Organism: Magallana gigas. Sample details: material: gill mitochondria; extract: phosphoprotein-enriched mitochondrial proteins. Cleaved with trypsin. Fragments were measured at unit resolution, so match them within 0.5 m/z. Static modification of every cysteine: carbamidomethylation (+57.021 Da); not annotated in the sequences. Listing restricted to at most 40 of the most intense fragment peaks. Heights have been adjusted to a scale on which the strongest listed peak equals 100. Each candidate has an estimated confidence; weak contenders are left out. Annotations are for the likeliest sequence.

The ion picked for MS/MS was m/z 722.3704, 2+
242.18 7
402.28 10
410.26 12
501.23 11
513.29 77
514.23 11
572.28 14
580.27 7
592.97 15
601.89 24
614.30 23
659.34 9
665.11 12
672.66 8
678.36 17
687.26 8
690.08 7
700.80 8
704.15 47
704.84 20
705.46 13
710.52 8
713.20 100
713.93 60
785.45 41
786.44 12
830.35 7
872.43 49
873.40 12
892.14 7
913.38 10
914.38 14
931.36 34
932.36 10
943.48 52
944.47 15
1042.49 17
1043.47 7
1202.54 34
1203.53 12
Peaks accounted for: y4 at 513.29; y5 +T at 614.30; y7 +GN at 785.45; y8 +S at 872.43; y9 +A at 943.48; y10 +V at 1042.49; y11 +C at 1202.54; y11(2+) at 601.89; b2 +LQ at 242.18; b3 +C at 402.28; b4 +V at 501.23; b5 +A at 572.28; b6 +S at 659.34; b8 +GN at 830.35; b9 +T at 931.36; y6-H2O at 710.52; y11-H2O(2+) at 592.97; b9-H2O at 913.38; b9-NH3 at 914.38; parent-H2O(2+) at 713.20; y4+i at 514.23; y7+i at 786.44; y8+i at 873.40; b9+i at 932.36; y9+i at 944.47; y10+i at 1043.47; y11+i at 1203.53
Candidate: LQCVASGNTPQLR, probability 99%
Elemental formula: C59H102N20O20S
Theoretical neutral mass: 1442.7300 Da
Backbone bonds with an ion: 7 of 12
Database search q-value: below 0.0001
Neutral mass: 1442.726 Da